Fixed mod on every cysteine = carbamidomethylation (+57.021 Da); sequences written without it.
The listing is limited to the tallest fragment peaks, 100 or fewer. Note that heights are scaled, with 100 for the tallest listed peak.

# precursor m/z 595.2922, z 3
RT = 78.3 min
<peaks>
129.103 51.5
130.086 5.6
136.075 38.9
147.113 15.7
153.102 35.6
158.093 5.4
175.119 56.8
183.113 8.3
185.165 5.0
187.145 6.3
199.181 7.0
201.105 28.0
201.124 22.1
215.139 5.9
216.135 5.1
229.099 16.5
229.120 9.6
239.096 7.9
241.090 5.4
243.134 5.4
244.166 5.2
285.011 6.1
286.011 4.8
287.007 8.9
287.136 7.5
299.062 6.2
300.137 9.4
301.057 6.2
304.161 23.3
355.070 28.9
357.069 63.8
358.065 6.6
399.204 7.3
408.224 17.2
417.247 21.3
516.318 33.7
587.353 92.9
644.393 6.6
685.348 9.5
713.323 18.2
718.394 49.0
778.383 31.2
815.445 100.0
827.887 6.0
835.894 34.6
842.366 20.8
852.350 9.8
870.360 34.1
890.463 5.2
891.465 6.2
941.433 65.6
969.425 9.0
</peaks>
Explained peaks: {"815.445": "y7", "587.353": "y5", "941.433": "a9", "175.119": "y1", "718.394": "y6", "835.894": "y15++", "870.360": "b8", "516.318": "y4", "778.383": "y14++", "201.105": "internal PM-CO", "304.161": "y2", "201.124": "a2", "417.247": "y3", "842.366": "a8", "408.224": "y7++", "229.099": "internal PM", "852.350": "b8-H2O", "229.120": "b2", "300.137": "internal PMA", "969.425": "b9", "287.136": "y2-NH3", "399.204": "internal VPMA", "215.139": "internal IE-CO", "243.134": "internal IE", "158.093": "y1-NH3"}
Likeliest peptide: IDGEAQFSVPMAVIER with a sodium ion in place of a proton (+21.982 Da) (unlocalised)
Match confidence: fairly high
Organism: Dreissena polymorpha

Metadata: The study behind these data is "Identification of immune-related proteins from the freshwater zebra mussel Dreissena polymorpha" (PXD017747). This sample is of Dreissena polymorpha origin. The proteins were cleaved with trypsin. Mass spectrometer used: Q Exactive HF.